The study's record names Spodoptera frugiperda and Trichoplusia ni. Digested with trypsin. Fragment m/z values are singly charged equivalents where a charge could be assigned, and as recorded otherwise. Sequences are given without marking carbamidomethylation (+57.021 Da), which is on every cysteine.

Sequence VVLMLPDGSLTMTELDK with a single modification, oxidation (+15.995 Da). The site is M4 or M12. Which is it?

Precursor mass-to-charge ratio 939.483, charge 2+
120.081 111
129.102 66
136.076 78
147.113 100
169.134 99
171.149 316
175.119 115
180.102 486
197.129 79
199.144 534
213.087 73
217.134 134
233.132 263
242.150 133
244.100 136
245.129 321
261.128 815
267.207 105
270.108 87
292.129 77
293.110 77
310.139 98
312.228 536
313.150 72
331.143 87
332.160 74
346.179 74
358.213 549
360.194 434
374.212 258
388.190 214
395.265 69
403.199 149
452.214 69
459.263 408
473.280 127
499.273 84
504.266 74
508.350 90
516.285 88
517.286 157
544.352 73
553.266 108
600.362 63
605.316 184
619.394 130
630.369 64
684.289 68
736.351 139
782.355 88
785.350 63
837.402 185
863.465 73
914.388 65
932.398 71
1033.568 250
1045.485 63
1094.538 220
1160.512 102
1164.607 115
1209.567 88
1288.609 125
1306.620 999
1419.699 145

A modification at M4 accounts for b4 at 459.263, y10 at 1094.538 and y12 at 1306.620, whereas one at M12 does not. The site is M4: VVLM(+15.99)LPDGSLTMTELDK.

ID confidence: 0.99
Fragment ions: 1306.620 = y12 | 312.228 = b3 | 199.144 = b2 | 360.194 = internal-VLM(+15.99) | 459.263 = b4 | 171.149 = a2 | 374.212 = internal-LM(+15.99)L | 1094.538 = y10 | 837.402 = y7 | 605.316 = y5 | 1419.699 = y13 | 736.351 = y6 | 473.280 = internal-VLM(+15.99)L | 1288.609 = y12-H2O | 147.113 = y1 | 508.350 = b5-CH4SO | 1209.567 = y11 | 270.108 = internal-PDG | 346.179 = internal-LTM | 504.266 = y4 | 395.265 = b4-CH4SO | 129.102 = y1-H2O